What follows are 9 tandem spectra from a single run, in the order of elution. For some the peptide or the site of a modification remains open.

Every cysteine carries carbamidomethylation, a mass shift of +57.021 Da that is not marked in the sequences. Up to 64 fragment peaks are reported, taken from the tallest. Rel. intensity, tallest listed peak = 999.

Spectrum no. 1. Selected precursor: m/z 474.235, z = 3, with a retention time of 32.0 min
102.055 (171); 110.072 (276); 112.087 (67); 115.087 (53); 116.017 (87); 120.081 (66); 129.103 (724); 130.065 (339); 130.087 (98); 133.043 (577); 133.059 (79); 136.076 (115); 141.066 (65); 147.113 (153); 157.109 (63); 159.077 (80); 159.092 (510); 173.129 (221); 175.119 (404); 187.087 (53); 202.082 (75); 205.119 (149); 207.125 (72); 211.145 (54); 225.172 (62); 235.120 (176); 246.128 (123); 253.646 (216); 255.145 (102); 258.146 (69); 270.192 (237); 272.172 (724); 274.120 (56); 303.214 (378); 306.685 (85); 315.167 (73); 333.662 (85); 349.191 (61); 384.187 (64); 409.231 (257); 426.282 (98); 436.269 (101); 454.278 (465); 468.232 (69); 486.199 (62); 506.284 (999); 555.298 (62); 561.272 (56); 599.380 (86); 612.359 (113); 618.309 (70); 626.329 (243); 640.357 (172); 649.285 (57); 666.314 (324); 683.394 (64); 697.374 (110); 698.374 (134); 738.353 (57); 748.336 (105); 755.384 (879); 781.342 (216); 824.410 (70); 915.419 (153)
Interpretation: RLPSWDCPHPR
Match confidence: 0.99
Next best: nothing close
PTMs: only the fixed ones | Elemental formula: C62H93N21O16S | Protein: CCN family member 5 (CCN5, O76076) | Species: Homo sapiens | Order taken from the database: R1-L2, P3-S4
Peak labels: H immonium 110.072 | R-NH3 immonium 112.087 | C(cam) immonium 133.043 | y1-H2O 157.109 | W immonium 159.092 | y1 175.119 | y3²⁺ 205.119 | int. PH-CO 207.125 | int. LP 211.145 | int. PH 235.120 | y4²⁺ 253.646 | y2-NH3 255.145 | b2 270.192 | y2 272.172 | int. SW 274.120 | y5²⁺ 333.662 | y3 409.231 | a4 426.282 | b4-H2O 436.269 | b4 454.278 | prec-H2O³⁺ 468.232 | int. PSWD 486.199 | y4 506.284 | a5 612.359 | b5 640.357 | y5-NH3 649.285 | y5 666.314 | b6-NH3 738.353 | b6 755.384 | y6 781.342 | b7 915.419

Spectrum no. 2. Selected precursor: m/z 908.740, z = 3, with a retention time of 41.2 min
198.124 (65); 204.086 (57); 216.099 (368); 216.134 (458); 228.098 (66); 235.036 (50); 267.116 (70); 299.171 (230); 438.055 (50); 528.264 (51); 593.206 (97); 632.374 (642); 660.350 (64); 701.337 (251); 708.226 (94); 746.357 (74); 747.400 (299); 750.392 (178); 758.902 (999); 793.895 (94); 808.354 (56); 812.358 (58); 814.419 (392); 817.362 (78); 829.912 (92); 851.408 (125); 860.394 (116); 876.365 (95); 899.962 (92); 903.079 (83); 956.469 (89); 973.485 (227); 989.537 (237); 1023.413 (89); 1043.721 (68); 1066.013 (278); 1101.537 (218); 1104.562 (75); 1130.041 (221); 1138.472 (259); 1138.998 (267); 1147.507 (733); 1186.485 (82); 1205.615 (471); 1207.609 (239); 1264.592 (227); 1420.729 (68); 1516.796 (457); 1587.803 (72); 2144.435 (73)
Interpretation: SQSKPGCYDN(+0.98)GKHYQINQQWER
Match confidence: 0.90
Next best: nothing close
PTMs: deamidation on N10 | Elemental formula: C116H170N36O39S | Protein: Fibronectin (FN1, P02751) | Species: Homo sapiens | Order taken from the database: S1-Q2, S3-K4, P5-D9, G11-K12, Q18-R22
Peak labels: b2 216.099 | int. PGCYD 593.206 | y10²⁺ 701.337 | int. PGCYDN(+0.98) 708.226 | y5 746.357 | y12²⁺ 793.895 | b14²⁺ 812.358 | y13²⁺ 851.408 | y6 860.394 | b15²⁺ 876.365 | prec-NH3³⁺ 903.079 | y7-NH3 956.469 | y7 973.485 | b9 1023.413 | y8 1101.537 | y18-NH3²⁺ 1138.998 | y18²⁺ 1147.507 | y9 1264.592

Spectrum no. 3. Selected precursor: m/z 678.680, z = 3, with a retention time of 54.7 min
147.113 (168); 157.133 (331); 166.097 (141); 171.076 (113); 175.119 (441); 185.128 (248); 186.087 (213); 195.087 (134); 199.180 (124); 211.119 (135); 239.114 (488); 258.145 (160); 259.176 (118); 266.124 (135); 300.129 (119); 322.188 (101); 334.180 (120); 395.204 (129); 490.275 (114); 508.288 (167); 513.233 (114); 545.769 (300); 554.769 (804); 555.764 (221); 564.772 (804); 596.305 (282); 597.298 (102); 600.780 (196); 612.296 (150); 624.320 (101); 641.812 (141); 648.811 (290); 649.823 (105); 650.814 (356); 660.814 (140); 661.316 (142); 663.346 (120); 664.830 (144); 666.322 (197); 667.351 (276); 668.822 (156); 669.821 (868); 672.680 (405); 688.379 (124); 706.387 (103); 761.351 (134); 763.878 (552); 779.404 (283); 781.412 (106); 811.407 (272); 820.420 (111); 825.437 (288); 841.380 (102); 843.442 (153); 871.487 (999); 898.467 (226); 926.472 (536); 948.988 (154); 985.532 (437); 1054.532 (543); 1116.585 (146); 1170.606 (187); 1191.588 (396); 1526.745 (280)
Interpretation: HTGVIPTHHQFITNERF
Match confidence: 0.99
Next best: nothing close
PTMs: none | Elemental formula: C92H136N28O25 | Protein: Sorbin and SH3 domain-containing protein 1 (SORBS1, Q9BX66) | Species: Homo sapiens | Order taken from the database: G3-V4, P6-T7, T13-E15, R16-F17
Peak labels: a2 211.119 | b2 239.114 | int. TGV 258.145 | y2 322.188 | b4 395.204 | b5-H2O 490.275 | b5 508.288 | y10²⁺ 664.830 | y5 666.322 | prec-H2O³⁺ 672.680 | b7-H2O 688.379 | b7 706.387 | y12²⁺ 763.878 | y6 779.404 | y13-H2O²⁺ 811.407 | y13²⁺ 820.420 | b8-H2O 825.437 | b8 843.442 | y15²⁺ 898.467 | y7 926.472 | y16²⁺ 948.988 | y8 1054.532 | y9 1191.588 | y12 1526.745

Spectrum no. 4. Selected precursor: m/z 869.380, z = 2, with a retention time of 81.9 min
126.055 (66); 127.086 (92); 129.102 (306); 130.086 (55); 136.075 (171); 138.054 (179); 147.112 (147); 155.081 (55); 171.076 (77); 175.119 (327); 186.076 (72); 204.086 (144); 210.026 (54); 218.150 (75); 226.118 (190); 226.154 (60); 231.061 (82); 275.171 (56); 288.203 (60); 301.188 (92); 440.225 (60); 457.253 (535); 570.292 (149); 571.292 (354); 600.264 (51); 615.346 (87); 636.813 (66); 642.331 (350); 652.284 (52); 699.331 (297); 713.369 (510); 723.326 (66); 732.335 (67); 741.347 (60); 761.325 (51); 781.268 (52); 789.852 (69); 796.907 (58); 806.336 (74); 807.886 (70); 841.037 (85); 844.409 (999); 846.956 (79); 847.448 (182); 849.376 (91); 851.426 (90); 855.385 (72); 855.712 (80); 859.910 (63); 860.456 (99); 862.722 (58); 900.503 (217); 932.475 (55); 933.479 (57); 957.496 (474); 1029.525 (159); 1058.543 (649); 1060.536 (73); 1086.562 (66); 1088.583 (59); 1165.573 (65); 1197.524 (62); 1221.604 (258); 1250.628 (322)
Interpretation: DDDGNYTIMAANPQGR
Match confidence: 0.99
Next best: nothing close
PTMs: none | Elemental formula: C70H108N22O28S | Order taken from the database: D3-N5, P13-G15
Peak labels: Y immonium 136.075 | y1 175.119 | int. PQ 226.118 | b2 231.061 | y4-NH3 440.225 | y4 457.253 | y5 571.292 | y6 642.331 | y7 713.369 | b7 781.268 | y8 844.409 | y9 957.496 | y10 1058.543 | y11 1221.604

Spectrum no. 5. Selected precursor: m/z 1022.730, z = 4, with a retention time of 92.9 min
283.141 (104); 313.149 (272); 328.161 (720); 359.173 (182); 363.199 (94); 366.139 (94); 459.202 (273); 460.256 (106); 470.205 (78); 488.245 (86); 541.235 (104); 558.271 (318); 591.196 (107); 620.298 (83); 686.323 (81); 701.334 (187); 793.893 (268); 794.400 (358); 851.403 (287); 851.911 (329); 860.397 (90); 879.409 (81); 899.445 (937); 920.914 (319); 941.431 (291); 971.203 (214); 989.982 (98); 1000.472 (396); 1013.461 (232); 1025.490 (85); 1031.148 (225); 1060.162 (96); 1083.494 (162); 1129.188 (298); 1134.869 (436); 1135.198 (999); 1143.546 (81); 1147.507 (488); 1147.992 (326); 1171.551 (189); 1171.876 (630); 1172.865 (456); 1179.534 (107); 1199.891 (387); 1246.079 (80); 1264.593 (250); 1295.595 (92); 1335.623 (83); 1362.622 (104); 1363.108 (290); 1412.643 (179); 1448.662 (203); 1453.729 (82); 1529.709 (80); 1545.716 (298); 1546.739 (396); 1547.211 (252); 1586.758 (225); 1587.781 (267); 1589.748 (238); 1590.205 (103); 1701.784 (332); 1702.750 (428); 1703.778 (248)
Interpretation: AQQMVQPQSPVAVSQSKPGCYDN(+0.98)GKHYQINQQWER
Match confidence: 0.90
Next best: nothing close
PTMs: deamidation on N23 | Elemental formula: C175H267N53O57S2 | Protein: Fibronectin (FN1, P02751) | Species: Homo sapiens | Order taken from the database: A1-Q3, P7-S9, P10-V13, S14-K17, P18-D22, G24-K25, Y27-I29, N30-R35
Peak labels: int. PQS 313.149 | b3 328.161 | int. QMV 359.173 | b4 459.202 | b5-NH3 541.235 | b5 558.271 | b6 686.323 | y10²⁺ 701.334 | y12²⁺ 793.893 | y12²⁺ 13C 794.400 | y13²⁺ 851.403 | y13²⁺ 13C 851.911 | y6 860.397 | y29³⁺ 1134.869 | y29³⁺ 13C 1135.198 | y18²⁺ 1147.507 | y20-H2O²⁺ 1246.079 | y9 1264.593 | b25-NH3²⁺ 1335.623 | y22²⁺ 1362.622 | b26²⁺ 1412.643 | y26²⁺ 1545.716 | y12 1586.758 | y13 1701.784

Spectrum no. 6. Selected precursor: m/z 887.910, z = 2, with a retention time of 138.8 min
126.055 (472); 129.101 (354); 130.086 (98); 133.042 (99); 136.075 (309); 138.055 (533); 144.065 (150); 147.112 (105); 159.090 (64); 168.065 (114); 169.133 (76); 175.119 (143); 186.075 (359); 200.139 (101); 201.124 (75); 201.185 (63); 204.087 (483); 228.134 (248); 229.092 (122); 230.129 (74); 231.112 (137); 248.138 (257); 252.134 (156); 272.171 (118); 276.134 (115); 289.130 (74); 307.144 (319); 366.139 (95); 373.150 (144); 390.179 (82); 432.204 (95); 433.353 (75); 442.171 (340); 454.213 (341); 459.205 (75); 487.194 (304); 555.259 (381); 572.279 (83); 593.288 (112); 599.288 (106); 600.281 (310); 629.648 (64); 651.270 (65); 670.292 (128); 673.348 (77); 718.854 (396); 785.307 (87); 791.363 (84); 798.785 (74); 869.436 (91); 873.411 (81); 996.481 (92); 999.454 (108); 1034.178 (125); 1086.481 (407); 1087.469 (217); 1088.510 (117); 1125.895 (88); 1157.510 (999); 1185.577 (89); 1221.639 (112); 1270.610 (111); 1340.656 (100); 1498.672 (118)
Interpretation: QFNNIASITDDTFCK via the M+1 peak
Match confidence: 0.90
Next best: nothing close
PTMs: only the fixed ones | Elemental formula: C76H116N20O27S | Protein: Mimecan (OGN, P20774) | Species: Homo sapiens | Order taken from the database: Q1-F2, I8-T9
Peak labels: y1-H2O 129.101 | y1-NH3 130.086 | C(cam) immonium 133.042 | y1 147.112 | a2 248.138 | b2 276.134 | y2 307.144 | b3-NH3 373.150 | b3 390.179 | y3 454.213 | b4-NH3 487.194 | y4 555.259 | b5-H2O 599.288 | b5-NH3 600.281 | y5 670.292 | y6 785.307 | y8 999.454 | y9 1086.481 | y10 1157.510 | y11 1270.610 | y13 1498.672

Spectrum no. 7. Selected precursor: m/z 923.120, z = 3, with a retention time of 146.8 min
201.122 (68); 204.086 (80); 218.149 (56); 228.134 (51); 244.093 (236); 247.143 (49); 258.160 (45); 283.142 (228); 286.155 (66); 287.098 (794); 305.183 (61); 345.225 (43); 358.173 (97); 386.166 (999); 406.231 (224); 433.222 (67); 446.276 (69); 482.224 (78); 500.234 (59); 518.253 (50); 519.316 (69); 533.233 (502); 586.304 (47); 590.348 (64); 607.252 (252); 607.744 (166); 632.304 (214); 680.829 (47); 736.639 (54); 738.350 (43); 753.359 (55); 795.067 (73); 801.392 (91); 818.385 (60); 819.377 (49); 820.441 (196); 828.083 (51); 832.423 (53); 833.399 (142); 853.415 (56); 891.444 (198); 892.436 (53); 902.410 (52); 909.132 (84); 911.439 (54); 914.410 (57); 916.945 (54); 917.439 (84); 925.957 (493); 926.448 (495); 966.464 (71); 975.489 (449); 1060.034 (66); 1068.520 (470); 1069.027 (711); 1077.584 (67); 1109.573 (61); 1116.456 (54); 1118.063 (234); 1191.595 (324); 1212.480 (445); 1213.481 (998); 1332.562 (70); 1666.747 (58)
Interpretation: (+43.01)-DQVFVWVGKDSQEEEKTEALTSAK
Match confidence: 0.99
Next best: nothing close
PTMs: carbamylation on the N-terminus | Elemental formula: C120H187N31O44 | Protein: Gelsolin (GSN, P06396) | Species: Homo sapiens | Order taken from the database: D1-Q2, G8-K9, D10-E14, E15-K16, T17-E18, A23-K24
Peak labels: y2-NH3 201.122 | y2 218.149 | int. QV 228.134 | int. VF 247.143 | int. VW-CO 258.160 | int. VW 286.155 | b2 287.098 | y3 305.183 | a3 358.173 | b3 386.166 | y4 406.231 | int. FVW 433.222 | y5 519.316 | b4 533.233 | y6 590.348 | b5 632.304 | b6 818.385 | y8 820.441 | y15²⁺ 833.399 | y17-H2O²⁺ 916.945 | b7 917.439 | y17²⁺ 925.957 | y18²⁺ 975.489 | y19²⁺ 1068.520 | y19²⁺ 13C 1069.027 | y10 1077.584 | y20²⁺ 1118.063 | y21²⁺ 1191.595

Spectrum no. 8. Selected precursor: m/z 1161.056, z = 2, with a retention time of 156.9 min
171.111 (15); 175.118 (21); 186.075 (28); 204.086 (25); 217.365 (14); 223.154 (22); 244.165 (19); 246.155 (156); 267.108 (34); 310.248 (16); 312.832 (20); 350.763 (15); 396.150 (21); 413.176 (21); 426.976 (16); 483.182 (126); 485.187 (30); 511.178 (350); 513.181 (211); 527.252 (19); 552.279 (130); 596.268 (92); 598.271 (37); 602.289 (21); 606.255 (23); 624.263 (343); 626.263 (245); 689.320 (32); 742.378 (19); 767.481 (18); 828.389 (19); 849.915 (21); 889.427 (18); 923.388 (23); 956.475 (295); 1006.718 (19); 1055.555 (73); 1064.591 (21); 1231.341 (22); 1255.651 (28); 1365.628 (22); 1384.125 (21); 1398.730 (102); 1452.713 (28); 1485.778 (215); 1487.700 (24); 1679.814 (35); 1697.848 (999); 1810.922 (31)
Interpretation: N(+0.98)EEHIPDSPFVVPVASPSGDAR
Match confidence: 0.90
Next best: nothing close
PTMs: deamidation on N1 | Elemental formula: C101H153N27O36 | Protein: Filamin-A (FLNA, P21333) | Species: Homo sapiens | Order taken from the database: N1-H4, P6-D7, P9-V11, P13-A15, P17-D20
Peak labels: int. VA 171.111 | y1 175.118 | y2 246.155 | int. EH 267.108 | int. EEH 396.150 | a4 483.182 | b4 511.178 | a5 596.268 | y6 602.289 | b5-H2O 606.255 | b5 624.263 | y7 689.320 | b8 923.388 | y10 956.475 | y11 1055.555 | b12 1365.628 | y14 1398.730 | y15 1485.778 | y17-H2O 1679.814 | y17 1697.848 | y18 1810.922

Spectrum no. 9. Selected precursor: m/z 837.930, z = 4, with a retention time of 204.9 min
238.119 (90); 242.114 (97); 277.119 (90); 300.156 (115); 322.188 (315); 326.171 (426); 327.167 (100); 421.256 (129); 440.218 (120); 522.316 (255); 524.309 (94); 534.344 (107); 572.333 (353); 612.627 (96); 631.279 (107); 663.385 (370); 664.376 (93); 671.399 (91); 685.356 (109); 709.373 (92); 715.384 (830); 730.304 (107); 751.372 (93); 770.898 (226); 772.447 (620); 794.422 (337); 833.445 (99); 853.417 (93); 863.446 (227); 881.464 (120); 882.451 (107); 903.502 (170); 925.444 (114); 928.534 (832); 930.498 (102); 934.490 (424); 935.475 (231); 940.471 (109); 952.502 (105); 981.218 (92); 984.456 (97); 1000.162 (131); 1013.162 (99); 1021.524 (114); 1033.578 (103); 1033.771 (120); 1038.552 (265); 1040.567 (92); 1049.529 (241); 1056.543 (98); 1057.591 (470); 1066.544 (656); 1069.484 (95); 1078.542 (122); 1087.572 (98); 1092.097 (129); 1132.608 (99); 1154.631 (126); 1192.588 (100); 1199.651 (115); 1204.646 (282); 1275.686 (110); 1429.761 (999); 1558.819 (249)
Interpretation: ALHVLEMSANPLDNNGIEPGAFEGVTVFHIR via the M+1 peak
Match confidence: 0.80
Next best: ALHVLEMSANPLDNN(+0.98)GIEPGAFEGVTVFHIR, 0.05
Protein: Asporin (ASPN, Q9BXN1) | Species: Homo sapiens
Peak labels (best match): int. FE 277.119 | int. GIE 300.156 | b3 322.188 | int. PLD 326.171 | b4 421.256 | int. NPLD 440.218 | b5 534.344 | y4 572.333 | b6 663.385 | y5 671.399 | y13²⁺ 715.384 | y14-H2O²⁺ 770.898 | y6 772.447 | b7 794.422 | b8-H2O 863.446 | b8 881.464 | y8 928.534 | b9-H2O 934.490 | b9 952.502 | y9-NH3 1040.567 | b10-NH3 1049.529 | y9 1057.591 | b10 1066.544 | y10 1204.646 | y11 1275.686 | y13 1429.761 | y14 1558.819

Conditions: Origin (species): Homo sapiens. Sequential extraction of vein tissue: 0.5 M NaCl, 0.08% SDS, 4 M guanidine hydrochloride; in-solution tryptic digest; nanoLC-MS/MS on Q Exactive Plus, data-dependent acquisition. Recorded for this sample: material: saphenous vein tissue; clinical group: normal saphenous vein; extract: 4 M guanidine hydrochloride extract. The technique used to fragment the peptides was HCD.